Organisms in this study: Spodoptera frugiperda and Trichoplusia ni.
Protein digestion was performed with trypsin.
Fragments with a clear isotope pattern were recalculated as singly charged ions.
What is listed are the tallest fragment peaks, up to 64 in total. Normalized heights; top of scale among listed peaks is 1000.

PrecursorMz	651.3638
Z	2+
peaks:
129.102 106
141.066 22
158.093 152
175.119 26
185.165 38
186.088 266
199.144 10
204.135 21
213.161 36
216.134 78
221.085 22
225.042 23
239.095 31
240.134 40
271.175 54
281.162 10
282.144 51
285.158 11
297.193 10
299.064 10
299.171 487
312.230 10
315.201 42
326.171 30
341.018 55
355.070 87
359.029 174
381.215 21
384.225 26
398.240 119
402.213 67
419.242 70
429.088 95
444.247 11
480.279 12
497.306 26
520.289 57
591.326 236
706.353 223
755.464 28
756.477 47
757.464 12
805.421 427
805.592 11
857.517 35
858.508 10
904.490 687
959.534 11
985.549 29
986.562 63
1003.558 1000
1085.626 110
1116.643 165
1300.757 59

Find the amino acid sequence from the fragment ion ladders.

Given a precursor m/z of 651.3638 and a charge of 2+, the neutral mass equals 1300.713 Da.

The y-ion series, read from the C-terminus, with a start of 19.018 (water plus a proton):
y1 175.119: +156.101 = R
y3 419.242: +244.123 = a gap (could be F + P, or L/I + M, in either order)
y4 520.289: +101.047 = T
y5 591.326: +71.037 = A
y6 706.353: +115.027 = D
y7 805.421: +99.068 = V
y8 904.490: +99.069 = V
y9 1003.558: +99.068 = V
y10 1116.643: +113.085 = L/I
From the last y ion up to MH+: 185.08 = a gap (could be A + N, or G + Q, in either order)

b series, read from the N-terminus, starting from a proton (1.007):
b2 186.088: +185.081 = a gap (could be A + N, or G + Q, in either order)
b3 299.171: +113.083 = L/I
b4 398.240: +99.069 = V
b5 497.306: +99.066 = V

The steps fix [gap 185.081]LVVVDAT[gap 244.123]R, where a mass stands for residues that they leave open. Each L may be isoleucine.

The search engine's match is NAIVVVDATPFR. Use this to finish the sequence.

Gap 185.081 -> NA (185.080)
Gap 244.123 -> PF (244.121)
Whole peptide: calculated 1300.714 Da, measured 1300.713.

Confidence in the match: confident, 99%
Peak identities: 158.093: a2, 175.119: y1, 185.165: internal-IV-CO, 186.088: b2, 199.144: internal-VV, 213.161: internal-IV, 271.175: a3, 281.162: b3-H2O, 282.144: b3-NH3, 299.171: b3, 312.230: internal-IVV, 381.215: b4-NH3, 398.240: b4, 402.213: y3-NH3, 419.242: y3, 480.279: b5-NH3, 497.306: b5, 520.289: y4, 591.326: y5, 706.353: y6, 805.421: y7, 904.490: y8, 985.549: y9-H2O, 1003.558: y9, 1116.643: y10